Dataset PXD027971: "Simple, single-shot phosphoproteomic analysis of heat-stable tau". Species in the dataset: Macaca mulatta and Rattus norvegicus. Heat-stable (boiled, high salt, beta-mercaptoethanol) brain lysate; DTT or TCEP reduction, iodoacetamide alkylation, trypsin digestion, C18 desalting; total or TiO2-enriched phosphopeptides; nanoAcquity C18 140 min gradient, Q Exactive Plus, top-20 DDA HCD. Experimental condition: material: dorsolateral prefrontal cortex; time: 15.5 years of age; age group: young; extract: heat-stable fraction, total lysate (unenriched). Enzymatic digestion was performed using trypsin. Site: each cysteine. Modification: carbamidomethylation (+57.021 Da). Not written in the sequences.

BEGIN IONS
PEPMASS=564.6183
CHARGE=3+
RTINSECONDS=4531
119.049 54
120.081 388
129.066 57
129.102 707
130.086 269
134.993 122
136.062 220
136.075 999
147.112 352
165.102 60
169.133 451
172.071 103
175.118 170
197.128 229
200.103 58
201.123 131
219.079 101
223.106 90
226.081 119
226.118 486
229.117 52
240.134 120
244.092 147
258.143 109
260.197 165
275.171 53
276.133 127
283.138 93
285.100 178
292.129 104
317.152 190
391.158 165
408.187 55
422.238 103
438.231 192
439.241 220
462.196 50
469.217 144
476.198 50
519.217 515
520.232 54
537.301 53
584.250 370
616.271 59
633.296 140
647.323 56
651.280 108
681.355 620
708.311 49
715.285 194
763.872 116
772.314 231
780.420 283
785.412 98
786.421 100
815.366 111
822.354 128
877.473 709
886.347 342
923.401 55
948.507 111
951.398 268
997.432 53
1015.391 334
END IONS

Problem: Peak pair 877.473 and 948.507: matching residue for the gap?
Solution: The spacing of 71.034 matches alanine (A), whose residue mass is 71.037.

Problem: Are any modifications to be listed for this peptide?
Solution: No, there is none to report.

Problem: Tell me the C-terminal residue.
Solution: Lysine, symbol K.

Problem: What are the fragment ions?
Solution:
  147.11 y1 +K
  275.17 y2 +Q
  438.23 y3 +Y
  537.30 y4 +V
  681.36 y6 +GS
  780.42 y7 +V
  877.47 y8 +P
  439.24 y8^2
  948.51 y9 +A
  276.13 b2 +FQ
  391.16 b3 +D
  462.20 b4 +A
  519.22 b5 +G
  616.27 b6 +P
  815.37 b8 +QA
  129.10 y1-H2O
  130.09 y1-NH3
  258.14 y2-NH3
  763.87 y15-H2O^2
  129.07 int. AG
  169.13 int. PV-CO
  197.13 int. PV
  200.10 int. QA
  226.12 int. PQ
  244.09 int. QD
  283.14 int. GPQ
  292.13 int. YQ
  120.08 imm F
  136.08 imm Y

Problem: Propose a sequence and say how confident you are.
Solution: FQDAGPQAPVGSVYQK
Match confidence: very high

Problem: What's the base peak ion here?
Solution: The identity of the m/z 136.075 peak is imm Y: the immonium ion of tyrosine.

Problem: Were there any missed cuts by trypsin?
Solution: No site was missed.